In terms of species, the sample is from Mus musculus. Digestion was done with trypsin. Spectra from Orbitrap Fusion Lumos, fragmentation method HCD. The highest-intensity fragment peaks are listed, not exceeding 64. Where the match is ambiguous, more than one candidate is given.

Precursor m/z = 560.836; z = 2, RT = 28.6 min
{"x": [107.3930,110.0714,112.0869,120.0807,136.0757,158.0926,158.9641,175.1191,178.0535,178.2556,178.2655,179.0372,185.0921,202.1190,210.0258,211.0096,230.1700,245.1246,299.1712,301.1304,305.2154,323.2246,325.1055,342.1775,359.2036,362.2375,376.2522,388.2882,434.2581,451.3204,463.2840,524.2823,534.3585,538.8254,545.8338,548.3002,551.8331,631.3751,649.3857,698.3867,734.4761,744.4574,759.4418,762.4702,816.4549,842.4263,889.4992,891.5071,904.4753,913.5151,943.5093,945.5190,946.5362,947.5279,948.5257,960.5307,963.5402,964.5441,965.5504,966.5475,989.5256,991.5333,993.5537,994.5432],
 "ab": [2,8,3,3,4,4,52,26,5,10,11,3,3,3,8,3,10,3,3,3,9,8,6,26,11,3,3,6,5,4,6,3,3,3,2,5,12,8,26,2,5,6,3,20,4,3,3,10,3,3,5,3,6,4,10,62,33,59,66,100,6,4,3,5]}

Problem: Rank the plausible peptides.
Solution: [+304.2071]-GTVSLPSR
Posterior probability: 98%
Runners-up: nothing close

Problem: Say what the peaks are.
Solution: imm. R-17 (112.0869), y(1)-17 (158.0926), y(1) (175.1191), y(2)-17 (245.1246), cleaved tag (305.2154), y(3)-17 (342.1775), y(3) (359.2036), b(1) (362.2375), b(2) (463.2840), a(3) (534.3585), prec-18^2 (551.8331), b(4)-18 (631.3751), b(4) (649.3857), a(5) (734.4761), b(5)-18 (744.4574), y(7) (759.4418), b(5) (762.4702)

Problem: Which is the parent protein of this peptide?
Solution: Heme A synthase COX15 (Cox15, Q8BJ03), residues 59 to 66.